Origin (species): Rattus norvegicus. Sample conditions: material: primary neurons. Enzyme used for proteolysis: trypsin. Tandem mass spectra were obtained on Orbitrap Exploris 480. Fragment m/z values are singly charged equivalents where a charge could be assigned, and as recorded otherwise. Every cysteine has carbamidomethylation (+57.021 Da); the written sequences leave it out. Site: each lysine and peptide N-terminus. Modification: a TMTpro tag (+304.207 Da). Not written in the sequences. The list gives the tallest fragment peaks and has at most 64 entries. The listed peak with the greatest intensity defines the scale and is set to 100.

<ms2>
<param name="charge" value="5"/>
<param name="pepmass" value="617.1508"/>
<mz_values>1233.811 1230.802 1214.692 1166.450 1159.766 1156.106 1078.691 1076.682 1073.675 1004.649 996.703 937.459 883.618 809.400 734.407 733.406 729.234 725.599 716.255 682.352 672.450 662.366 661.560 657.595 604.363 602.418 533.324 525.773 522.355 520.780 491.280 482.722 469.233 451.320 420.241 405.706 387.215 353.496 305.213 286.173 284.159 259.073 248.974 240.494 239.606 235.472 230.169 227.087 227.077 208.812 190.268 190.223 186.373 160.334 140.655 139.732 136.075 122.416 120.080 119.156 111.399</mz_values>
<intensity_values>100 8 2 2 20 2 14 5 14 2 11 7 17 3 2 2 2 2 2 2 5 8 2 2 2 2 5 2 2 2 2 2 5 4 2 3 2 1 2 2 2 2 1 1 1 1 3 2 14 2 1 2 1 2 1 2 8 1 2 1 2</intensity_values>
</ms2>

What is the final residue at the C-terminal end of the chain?
Lysine (K).

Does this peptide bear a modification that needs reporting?
Yes. Mods: oxidation on M4.

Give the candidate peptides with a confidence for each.
DLEM[+15.9949]QIESLTEELAYLKK, probability 0.99

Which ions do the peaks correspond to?
451.32: y(1)
883.62: y(2)
996.70: y(3)
1159.77: y(4)
1230.80: y(5)
672.45: y(6) 2+
420.24: b(1)
533.32: b(2)
662.37: b(3)
809.40: b(4)
937.46: b(5)
136.08: immonium Y
305.21: tag ion

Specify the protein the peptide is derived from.
Keratin, type I cytoskeletal 10 (Krt10, Q6IFW6), residues 267 to 284 (shared; other genes: 1).

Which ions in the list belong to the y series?
y1, y2, y3, y4, y5 and y6.